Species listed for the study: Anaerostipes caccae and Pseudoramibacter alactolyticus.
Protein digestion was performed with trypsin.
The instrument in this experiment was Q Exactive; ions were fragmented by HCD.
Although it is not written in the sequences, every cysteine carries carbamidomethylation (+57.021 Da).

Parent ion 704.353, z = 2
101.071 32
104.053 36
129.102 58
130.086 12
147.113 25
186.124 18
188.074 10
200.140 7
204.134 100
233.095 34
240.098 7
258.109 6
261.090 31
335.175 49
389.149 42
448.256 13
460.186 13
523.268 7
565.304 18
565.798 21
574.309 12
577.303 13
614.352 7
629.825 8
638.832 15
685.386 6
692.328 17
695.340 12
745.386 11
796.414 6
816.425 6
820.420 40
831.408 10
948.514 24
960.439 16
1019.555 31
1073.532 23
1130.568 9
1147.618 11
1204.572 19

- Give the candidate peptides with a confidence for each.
  MEQAKKDEIMGK (99%)

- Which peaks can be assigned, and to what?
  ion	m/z
y1	147.11
y2	204.13
y3	335.18
y4	448.26
y5	577.30
y6	692.33
y7	820.42
y8	948.51
y9	1019.56
y10	1147.62
y10^2	574.31
y11^2	638.83
b2	261.09
b3	389.15
b4	460.19
b7	831.41
b8	960.44
b9	1073.53
b10	1204.57
y1-H2O	129.10
y1-NH3	130.09
y2-H2O	186.12
y10-NH3	1130.57
y10-H2O^2	565.30
y10-NH3^2	565.80
y11-H2O^2	629.83
a2	233.10
p-H2O^2	695.34
internal AK	200.14
internal EQ-H2O	240.10
internal EQ	258.11
imm. Q	101.07
imm. M	104.05

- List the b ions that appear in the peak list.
  b2, b3, b4, b7, b8, b9 and b10.